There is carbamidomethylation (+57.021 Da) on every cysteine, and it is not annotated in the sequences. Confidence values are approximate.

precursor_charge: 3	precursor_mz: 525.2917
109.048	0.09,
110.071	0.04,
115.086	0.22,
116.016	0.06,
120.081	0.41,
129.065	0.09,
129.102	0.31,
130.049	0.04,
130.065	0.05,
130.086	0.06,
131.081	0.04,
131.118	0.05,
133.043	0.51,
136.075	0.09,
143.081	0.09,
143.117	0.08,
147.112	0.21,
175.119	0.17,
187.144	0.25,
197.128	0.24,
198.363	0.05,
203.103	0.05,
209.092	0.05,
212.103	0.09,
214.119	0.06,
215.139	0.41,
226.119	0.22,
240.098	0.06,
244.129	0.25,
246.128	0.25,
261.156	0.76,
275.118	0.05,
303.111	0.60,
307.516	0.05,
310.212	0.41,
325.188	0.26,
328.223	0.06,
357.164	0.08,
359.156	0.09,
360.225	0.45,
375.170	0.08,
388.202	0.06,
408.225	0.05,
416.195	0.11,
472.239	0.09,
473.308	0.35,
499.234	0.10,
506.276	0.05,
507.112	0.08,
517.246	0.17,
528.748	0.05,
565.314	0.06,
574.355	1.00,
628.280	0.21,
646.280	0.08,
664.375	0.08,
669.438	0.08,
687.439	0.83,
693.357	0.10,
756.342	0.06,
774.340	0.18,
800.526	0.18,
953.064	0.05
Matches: {"AACITEQILTLVNK": "99%"}
Calculated mass: 1572.8545 Da | Explained intensity: 76% | Precursor neutral mass: 1572.853 Da | Order not fixed by the main ion series: none
Fragment annotation: 115.09: a2, 129.10: y1-H2O, 130.09: y1-NH3, 131.08: y2++, 133.04: imm C(cam), 143.08: b2, 147.11: y1, 187.14: internal-IT-CO, 197.13: internal-IT-H2O, 214.12: internal-VN, 215.14: internal-IT, 244.13: y2-NH3, 261.16: y2, 275.12: a3, 303.11: b3, 310.21: internal-ILT-H2O, 328.22: internal-ILT, 357.16: internal-CIT-H2O, 359.16: internal-TEQ, 360.23: y3, 375.17: internal-CIT, 388.20: a4, 416.20: b4, 472.24: internal-ITEQ, 473.31: y4, 499.23: b5-H2O, 517.25: b5, 574.36: y5, 628.28: b6-H2O, 646.28: b6, 669.44: y6-H2O, 687.44: y6, 756.34: b7-H2O, 774.34: b7, 800.53: y7

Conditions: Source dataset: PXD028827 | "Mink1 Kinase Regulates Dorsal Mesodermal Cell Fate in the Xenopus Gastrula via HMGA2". The material is from Xenopus tropicalis. The spectra were recorded on LTQ Orbitrap Elite.